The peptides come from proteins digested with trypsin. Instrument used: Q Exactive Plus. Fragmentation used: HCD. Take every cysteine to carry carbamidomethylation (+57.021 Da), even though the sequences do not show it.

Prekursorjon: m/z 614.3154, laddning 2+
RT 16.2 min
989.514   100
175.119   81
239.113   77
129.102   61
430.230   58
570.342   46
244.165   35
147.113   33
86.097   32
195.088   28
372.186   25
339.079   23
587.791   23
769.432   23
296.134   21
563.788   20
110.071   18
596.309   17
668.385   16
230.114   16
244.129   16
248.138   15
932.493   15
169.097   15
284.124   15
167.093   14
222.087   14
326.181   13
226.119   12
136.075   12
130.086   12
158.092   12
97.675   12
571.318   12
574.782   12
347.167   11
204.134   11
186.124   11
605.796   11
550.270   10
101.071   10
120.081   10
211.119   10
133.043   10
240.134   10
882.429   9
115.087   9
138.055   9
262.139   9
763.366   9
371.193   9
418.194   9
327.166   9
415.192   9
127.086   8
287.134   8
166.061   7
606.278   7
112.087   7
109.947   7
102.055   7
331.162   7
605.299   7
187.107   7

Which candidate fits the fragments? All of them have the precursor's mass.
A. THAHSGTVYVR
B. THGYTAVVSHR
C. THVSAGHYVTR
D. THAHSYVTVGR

THGYTAVVSHR, candidate B. The counts of b and y ions that match are 5 for A, 8 for B, 4 for C and 4 for D.

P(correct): 0.99
Ions assigned:
175.119 → y(1)+
668.385 → y(6)+
769.432 → y(7)+
932.493 → y(8)+
989.514 → y(9)+
563.788 → y(10)++
239.113 → b(2)+
296.134 → b(3)+
158.092 → y(1)-NH3+
326.181 → y(6)-NH3++
211.119 → a(2)+
605.796 → precursor-NH3++
110.071 → H immonium
112.087 → R-NH3 immonium
136.075 → Y immonium